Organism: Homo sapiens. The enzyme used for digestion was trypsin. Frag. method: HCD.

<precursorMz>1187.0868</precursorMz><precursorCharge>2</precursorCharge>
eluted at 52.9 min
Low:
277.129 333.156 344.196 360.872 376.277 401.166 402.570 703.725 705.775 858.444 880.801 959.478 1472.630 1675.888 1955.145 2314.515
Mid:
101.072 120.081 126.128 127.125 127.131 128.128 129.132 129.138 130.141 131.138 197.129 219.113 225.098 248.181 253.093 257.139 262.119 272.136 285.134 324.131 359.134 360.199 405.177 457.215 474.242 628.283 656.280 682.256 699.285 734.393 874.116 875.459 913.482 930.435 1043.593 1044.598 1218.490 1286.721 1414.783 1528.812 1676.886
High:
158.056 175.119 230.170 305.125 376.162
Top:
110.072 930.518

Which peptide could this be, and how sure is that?
(carb)-NFAADHFNQEILPVFLNANR (almost certain, 99%)

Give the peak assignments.
imm. Q (101.072), imm. H (110.072), imm. F (120.081), b1 (158.056), y1 (175.119), int PV (197.129), int FA (219.113), int DH-28 (225.098), int DH (253.093), int HF-28 (257.139), int FN (262.119), y2-17 (272.136), a2 (277.129), int HF (285.134), b2 (305.125), int ADH (324.131), int PVF (344.196), b3-17 (359.134), y3 (360.199), b3 (376.162), int FAAD (405.177), y4-17 (457.215), y4 (474.242), b6-17 (682.256), b6 (699.285), y6 (734.393), y8-17 (913.482), y8 (930.518), y9 (1043.593), y9 isotope (1044.598)

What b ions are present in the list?
b1, b2, b3 and b6.

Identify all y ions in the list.
y1, y3, y4, y6, y8 and y9.

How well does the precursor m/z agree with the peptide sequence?
Theoretical m/z 1187.0904; mass error -3.0 ppm.